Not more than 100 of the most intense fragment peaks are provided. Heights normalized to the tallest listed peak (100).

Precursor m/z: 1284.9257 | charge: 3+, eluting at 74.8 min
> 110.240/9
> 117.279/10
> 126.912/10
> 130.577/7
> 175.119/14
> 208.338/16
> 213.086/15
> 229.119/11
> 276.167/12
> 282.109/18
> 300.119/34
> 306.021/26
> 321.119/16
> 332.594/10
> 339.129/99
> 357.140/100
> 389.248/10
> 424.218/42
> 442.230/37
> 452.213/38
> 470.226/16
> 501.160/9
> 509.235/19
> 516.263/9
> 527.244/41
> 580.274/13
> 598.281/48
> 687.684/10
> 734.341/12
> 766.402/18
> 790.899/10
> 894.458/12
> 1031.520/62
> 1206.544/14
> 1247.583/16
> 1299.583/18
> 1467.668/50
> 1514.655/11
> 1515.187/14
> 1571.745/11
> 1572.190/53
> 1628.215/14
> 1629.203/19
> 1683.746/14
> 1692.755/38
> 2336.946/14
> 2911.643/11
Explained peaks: {"y1": 175.119, "y2": 276.167, "y3": 389.248, "y6": 766.402, "y7": 894.458, "y8": 1031.520, "y8^2": 516.263, "y10": 1247.583, "y12": 1467.668, "y12^2": 734.341, "y13^2": 790.899, "y20^2": 1206.544, "y21^2": 1299.583, "y27^2": 1628.215, "b2": 213.086, "b3": 300.119, "b4": 357.140, "b5": 470.226, "b6": 527.244, "b7": 598.281, "y29-17^2": 1683.746, "b3-18": 282.109, "b4-18": 339.129, "b5-18": 452.213, "b6-18": 509.235, "b7-18": 580.274, "a5": 442.230}
Suggested sequence: [+26.0157]-EGSGIGAIDSNLDWSHNFTNMLGYTDHQFTELTR
Chance of being right: 90%
Mods: an acetaldehyde adduct on the N-terminus
Theoretical neutral mass: 3851.7486 Da
Precursor mass error: +1.7 ppm
Share of listed intensity explained: 69%
Observed mass: 3851.755 Da

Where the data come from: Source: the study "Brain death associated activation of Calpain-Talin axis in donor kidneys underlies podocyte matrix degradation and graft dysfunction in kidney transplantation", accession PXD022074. Sample source (organism): Homo sapiens. Sample details: run type: fraction series; material: kidney cortex biopsy, pooled; fraction: gel slice 14. Digestion of the proteins employed trypsin. Spectrometer: Q Exactive HF.